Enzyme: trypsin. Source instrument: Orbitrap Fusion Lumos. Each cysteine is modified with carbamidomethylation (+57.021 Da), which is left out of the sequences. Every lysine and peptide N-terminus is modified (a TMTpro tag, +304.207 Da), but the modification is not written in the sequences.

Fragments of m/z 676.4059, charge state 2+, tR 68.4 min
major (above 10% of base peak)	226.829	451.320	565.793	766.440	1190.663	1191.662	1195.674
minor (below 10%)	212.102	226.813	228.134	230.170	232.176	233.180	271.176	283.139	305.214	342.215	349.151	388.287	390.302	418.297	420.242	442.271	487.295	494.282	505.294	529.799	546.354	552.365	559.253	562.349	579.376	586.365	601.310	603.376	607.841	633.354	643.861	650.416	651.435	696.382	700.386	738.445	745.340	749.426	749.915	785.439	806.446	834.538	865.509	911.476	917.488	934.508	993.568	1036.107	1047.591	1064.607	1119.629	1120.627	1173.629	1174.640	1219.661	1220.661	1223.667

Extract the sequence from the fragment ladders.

The precursor sits at m/z 676.4059 with charge 2+, so the neutral mass is 1350.797 Da.

Reading from the C-terminal end, the y series starts at water plus a proton (19.018):
y? 487.295: +468.277 = an open gap
y? 586.365: +99.070 = V
y? 749.426: +163.061 = Y
y? 806.446: +57.020 = G
y? 934.508: +128.062 = Q
Beyond the last y ion, up to the whole peptide (MH+): 417.30 = L/I with the terminal +304.21

In the b series, reading runs from the N-terminus and begins at a proton (1.007):
b1 418.297: +417.290 = L/I with the terminal +304.21
b2 546.354: +128.057 = Q
b3 603.376: +57.022 = G
b4 766.440: +163.064 = Y
b5 865.509: +99.069 = V
b6 993.568: +128.059 = Q
b7 1064.607: +71.039 = A
What is left from the last b ion to MH+ less water: 269.19 = possibly L/I + R (order not shown)

From these steps alone: LQGYVQA[269.19 Da]. Any L could be I.

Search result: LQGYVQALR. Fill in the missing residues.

LR accounts for the 269.19 gap (calc. 269.185).
Whole peptide: calculated 1350.794 Da, measured 1350.797.

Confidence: 99%
Fragment assignments: 766.440 b4, 934.508 y8, 418.297 b1, 865.509 b5, 305.214 intact tag, 546.354 b2, 603.376 b3, 1047.591 b7-NH3, 806.446 y7, 993.568 b6, 1064.607 b7, 390.302 a1, 738.445 a4, 342.215 y3-NH3, 586.365 y5, 271.176 y2-NH3, 487.295 y4, 749.426 y6, 917.488 y8-NH3